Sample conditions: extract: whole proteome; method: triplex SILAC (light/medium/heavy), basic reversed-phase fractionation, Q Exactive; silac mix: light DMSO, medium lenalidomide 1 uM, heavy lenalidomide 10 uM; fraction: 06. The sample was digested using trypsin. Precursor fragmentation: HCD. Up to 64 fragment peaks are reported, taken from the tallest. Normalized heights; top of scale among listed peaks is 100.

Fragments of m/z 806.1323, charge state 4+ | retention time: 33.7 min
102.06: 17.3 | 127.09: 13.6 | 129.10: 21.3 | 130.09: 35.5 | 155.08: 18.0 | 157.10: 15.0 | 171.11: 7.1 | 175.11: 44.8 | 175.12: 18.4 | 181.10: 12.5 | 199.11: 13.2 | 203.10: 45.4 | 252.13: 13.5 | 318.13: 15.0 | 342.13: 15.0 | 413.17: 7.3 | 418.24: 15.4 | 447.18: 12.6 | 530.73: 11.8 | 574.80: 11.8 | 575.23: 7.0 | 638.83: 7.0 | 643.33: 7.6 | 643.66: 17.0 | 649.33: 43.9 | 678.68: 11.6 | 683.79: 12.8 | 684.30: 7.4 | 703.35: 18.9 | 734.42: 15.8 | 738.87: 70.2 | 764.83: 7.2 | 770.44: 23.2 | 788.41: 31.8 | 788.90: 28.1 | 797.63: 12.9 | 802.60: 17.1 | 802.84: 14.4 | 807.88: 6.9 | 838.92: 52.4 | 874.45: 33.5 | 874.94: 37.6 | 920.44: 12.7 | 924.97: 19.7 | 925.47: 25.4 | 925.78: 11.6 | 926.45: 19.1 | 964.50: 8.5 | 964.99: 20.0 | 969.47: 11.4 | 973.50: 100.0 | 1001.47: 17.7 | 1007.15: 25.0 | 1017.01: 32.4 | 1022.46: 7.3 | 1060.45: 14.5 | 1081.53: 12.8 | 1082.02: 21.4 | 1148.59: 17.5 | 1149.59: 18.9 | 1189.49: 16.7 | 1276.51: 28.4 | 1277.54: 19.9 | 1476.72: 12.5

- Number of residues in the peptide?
  Peptide length = 30 residues.

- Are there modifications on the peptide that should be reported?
  No, none to report.

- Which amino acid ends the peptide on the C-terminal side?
  R (arginine).

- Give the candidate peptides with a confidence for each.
  TTDEGAKNNEESPTATVAEQGEDITSKKDR (99%)

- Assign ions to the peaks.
  m/z 973.50: y18++
m/z 738.87: y13++
m/z 838.92: y15++
m/z 203.10: b2
m/z 175.11: a2
m/z 649.33: y18+++
m/z 874.45: y16++
m/z 1017.01: y19++
m/z 788.41: y14++
m/z 1276.51: b12
m/z 925.47: y17++ isotope
m/z 1007.15: y28+++
m/z 1082.02: y20++ isotope
m/z 964.99: y18-NH3++
m/z 924.97: y17++
m/z 1149.59: y10 isotope
m/z 703.35: y12++
m/z 175.12: y1
m/z 1148.59: y10
m/z 102.06: immonium E
m/z 1189.49: b11
m/z 734.42: y6
m/z 418.24: y3
m/z 318.13: b3
m/z 1060.45: b10
m/z 199.11: int(PT)
m/z 1081.53: y20++
m/z 447.18: b4
m/z 1476.72: y13
m/z 181.10: int(PT-H2O)
m/z 574.80: y10++
m/z 530.73: b10++
m/z 925.78: y26+++
m/z 964.50: y18-H2O++
m/z 764.83: b15-NH3++
m/z 171.11: int(VA)
m/z 575.23: b6
m/z 638.83: y11++